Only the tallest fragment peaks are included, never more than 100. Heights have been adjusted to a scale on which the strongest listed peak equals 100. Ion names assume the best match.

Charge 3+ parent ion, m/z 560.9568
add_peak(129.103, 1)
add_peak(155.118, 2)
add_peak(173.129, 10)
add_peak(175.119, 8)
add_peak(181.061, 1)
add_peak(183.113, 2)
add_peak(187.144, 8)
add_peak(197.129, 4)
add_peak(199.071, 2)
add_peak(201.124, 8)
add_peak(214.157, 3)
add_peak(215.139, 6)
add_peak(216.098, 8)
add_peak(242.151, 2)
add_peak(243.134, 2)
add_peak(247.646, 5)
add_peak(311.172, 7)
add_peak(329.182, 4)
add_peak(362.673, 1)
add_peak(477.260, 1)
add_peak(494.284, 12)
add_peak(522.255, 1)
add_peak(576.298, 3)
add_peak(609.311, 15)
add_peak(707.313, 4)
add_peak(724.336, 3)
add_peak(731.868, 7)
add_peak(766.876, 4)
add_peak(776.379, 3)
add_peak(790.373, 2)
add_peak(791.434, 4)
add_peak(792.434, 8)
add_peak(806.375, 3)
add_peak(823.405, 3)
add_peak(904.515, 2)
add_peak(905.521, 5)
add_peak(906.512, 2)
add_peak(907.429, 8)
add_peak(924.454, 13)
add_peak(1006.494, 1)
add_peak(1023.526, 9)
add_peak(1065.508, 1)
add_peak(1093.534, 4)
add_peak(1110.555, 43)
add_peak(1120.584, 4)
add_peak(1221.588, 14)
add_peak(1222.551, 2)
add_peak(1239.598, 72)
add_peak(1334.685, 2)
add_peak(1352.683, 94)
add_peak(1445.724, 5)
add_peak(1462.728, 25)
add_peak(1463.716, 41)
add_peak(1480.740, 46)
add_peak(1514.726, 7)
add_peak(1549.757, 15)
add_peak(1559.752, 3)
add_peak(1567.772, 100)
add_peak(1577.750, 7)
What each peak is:
  175.119 y1+ +R
  494.284 y3+ +YR
  247.646 y3++
  609.311 y4+ +D
  724.336 y5+ +D
  362.673 y5++
  823.405 y6+ +V
  924.454 y7+ +T
  1023.526 y8+ +V
  1110.555 y9+ +S
  1239.598 y10+ +E
  1352.683 y11+ +L
  1480.740 y12+ +Q
  1567.772 y13+ +S
  201.124 b2+ +LS
  329.182 b3+ +Q
  477.260 y3-NH3+
  707.313 y5-NH3+
  806.375 y6-NH3+
  907.429 y7-NH3+
  1006.494 y8-NH3+
  1093.534 y9-NH3+
  1221.588 y10-H2O+
  1462.728 y12-H2O+
  1463.716 y12-NH3+
  731.868 y12-H2O++
  1549.757 y13-H2O+
  183.113 b2-H2O+
  311.172 b3-H2O+
  173.129 a2+
  214.157 internal QL-CO
  215.139 internal LE-CO
  216.098 internal SQ
  242.151 internal QL
  243.134 internal LE
Leading candidate: LSQLESVTVDDYRR
Confidence: firm, 99%
Competing matches: none in contention
Formula: C71H117N21O26 | Calculated mass: 1679.8479 Da | Precursor error: +0.4 ppm | Explained intensity: 88% | Bonds covered: 12 of 13 | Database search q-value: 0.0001 | From protein: Vacuolar protein sorting-associated protein 35 (LOC113494390, A0A7E5VJJ9) | Taxon: Trichoplusia ni | Order not shown by the fragments: Y12-R13

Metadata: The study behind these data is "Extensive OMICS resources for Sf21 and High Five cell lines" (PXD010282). The study's record names Spodoptera frugiperda and Trichoplusia ni. Recorded for this sample: strain: High Five; material: cells; extract: tryptic peptides, high pH reversed-phase prefractionated; method: MaxQuant Andromeda peak list, HCD FTMS. Protease for the digest: trypsin. Fragments with a clear isotope pattern were recalculated as singly charged ions.